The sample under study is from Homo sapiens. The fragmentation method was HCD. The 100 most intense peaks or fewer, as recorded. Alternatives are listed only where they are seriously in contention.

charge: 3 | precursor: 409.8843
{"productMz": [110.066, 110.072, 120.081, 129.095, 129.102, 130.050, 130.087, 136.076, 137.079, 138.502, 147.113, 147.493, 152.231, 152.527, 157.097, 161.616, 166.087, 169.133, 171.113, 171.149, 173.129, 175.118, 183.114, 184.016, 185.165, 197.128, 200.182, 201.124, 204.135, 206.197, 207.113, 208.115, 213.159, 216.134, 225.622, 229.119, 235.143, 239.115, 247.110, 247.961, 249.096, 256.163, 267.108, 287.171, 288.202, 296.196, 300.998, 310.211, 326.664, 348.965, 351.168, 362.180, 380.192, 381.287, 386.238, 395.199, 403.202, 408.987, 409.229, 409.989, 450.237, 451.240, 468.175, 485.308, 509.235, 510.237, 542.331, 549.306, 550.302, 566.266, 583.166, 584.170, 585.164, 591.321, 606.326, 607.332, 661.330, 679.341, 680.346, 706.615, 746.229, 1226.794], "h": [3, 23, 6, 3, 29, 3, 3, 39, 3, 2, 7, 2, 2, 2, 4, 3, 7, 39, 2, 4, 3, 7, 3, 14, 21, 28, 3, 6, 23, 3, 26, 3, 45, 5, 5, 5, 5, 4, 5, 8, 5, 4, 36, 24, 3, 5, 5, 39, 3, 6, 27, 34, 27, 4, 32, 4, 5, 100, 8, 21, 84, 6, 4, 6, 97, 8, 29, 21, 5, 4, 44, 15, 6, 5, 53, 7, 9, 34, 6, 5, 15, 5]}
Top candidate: HELELGVVM(ox)GK (very high, 99%)
Modified residues: oxidation on M9
Error: -1.5 ppm
Backbone bonds with an ion: 9 of 10
Protein: Oxaloacetate tautomerase FAHD1, mitochondrial (FAHD1, Q6P587)
Protein positions: 67-77
Neutral mass: 1226.631 Da
Stretches of unproven order: H1-E2
Peak identities:
- b4, 509.235
- y4, 450.237
- y6, 606.326
- b2, 267.108
- b6, 679.341
- b3-H2O, 362.180
- y4-CH4SO, 386.238
- y1-H2O, 129.102
- y6-CH4SO, 542.331
- b3, 380.192
- y3, 351.168
- y3-CH4SO, 287.171
- y2, 204.135
- imm(H), 110.072
- y5, 549.306
- b6-H2O, 661.330
- b4+i, 510.237
- y1, 147.113
- y6+i, 607.332
- y4+i, 451.240
- b6+i, 680.346
- y5-CH4SO, 485.308
- internal-GVVM(ox), 403.202
- internal-VM(ox), 247.110
- y4²⁺, 225.622
- b2-H2O, 249.096
- internal-GVV, 256.163
- a2, 239.115
- internal-GV, 157.097
- y1-NH3, 130.087
- internal-LG, 171.113